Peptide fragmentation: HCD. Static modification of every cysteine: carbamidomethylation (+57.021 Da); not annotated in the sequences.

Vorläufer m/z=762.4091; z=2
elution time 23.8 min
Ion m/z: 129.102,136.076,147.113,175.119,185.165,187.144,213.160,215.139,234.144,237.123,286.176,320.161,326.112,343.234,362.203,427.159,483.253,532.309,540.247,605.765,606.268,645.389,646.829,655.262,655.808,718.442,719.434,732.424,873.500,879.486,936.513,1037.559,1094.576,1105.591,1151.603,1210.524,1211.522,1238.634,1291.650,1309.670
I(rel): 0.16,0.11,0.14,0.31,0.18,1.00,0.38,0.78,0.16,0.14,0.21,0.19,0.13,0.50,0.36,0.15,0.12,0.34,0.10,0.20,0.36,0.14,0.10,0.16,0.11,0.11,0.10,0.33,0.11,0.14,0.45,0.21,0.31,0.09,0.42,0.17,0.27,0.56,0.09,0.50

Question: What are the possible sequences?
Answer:
#1 TLASGGTGFSLGIGASK | 99%

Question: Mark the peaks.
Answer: {"147.113": "y1", "234.144": "y2", "362.203": "y4", "532.309": "y6", "645.389": "y7", "732.424": "y8", "879.486": "y9", "936.513": "y10", "1037.559": "y11", "1094.576": "y12", "1151.603": "y13", "1238.634": "y14", "1309.670": "y15", "215.139": "b2", "286.176": "b3", "129.102": "y1-H2O", "1291.650": "y15-H2O", "646.829": "y15-NH3^2", "187.144": "a2"}

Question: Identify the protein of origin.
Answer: Nuclear pore glycoprotein p62 (NUP62, P37198), residues 80 to 96.

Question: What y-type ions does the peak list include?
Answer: y1, y2, y4, y6, y7, y8, y9, y10, y11, y12, y13, y14 and y15.